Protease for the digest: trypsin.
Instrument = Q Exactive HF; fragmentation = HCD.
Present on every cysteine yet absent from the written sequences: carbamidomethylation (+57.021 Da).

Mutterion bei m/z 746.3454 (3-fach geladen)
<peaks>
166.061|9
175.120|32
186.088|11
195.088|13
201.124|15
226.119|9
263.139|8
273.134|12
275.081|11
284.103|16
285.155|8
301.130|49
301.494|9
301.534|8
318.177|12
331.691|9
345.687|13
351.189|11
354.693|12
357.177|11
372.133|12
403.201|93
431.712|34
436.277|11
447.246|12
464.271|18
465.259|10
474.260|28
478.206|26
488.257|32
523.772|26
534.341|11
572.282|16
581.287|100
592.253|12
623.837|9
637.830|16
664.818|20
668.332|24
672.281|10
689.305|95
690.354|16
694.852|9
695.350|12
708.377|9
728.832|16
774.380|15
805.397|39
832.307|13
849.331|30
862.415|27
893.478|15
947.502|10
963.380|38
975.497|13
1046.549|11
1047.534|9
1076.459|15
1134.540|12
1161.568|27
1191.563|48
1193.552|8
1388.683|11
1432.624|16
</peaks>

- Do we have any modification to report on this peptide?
  Yes. Reportable: deamidation on N7.

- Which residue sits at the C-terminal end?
  It is lysine (K).

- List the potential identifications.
  1. HGRLPEN[Deamidated]GLADLNCPNCGNK | 0.99

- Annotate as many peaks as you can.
  318.18 y3, 478.21 y4, 592.25 y5, 689.31 y6, 849.33 y7, 963.38 y8, 1076.46 y9, 1432.62 y13, 195.09 b2, 351.19 b3, 464.27 b4, 345.69 b6^2+, 805.40 b7, 403.20 b7^2+, 862.42 b8, 431.71 b8^2+, 975.50 b9, 488.26 b9^2+, 1046.55 b10, 523.77 b10^2+, 1161.57 b11, 581.29 b11^2+, 637.83 b12^2+, 1388.68 b13, 694.85 b13^2+, 672.28 y6-17, 832.31 y7-17, 447.25 b4-17, 572.28 b11-18^2+, 436.28 a4, 947.50 a9, 275.08 NC internal, 357.18 N[Deamidated]GLA internal, 372.13 NCP internal, 695.35 b13^2+ iso1

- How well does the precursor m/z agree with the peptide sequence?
  The mass error is +1.4 ppm, as the calculated m/z is 746.3444.

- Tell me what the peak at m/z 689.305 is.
  Peak m/z 689.305 -> y6: the last 6 residues (PNCGNK), charge 1+.

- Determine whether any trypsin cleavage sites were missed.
  n = 1; after R3.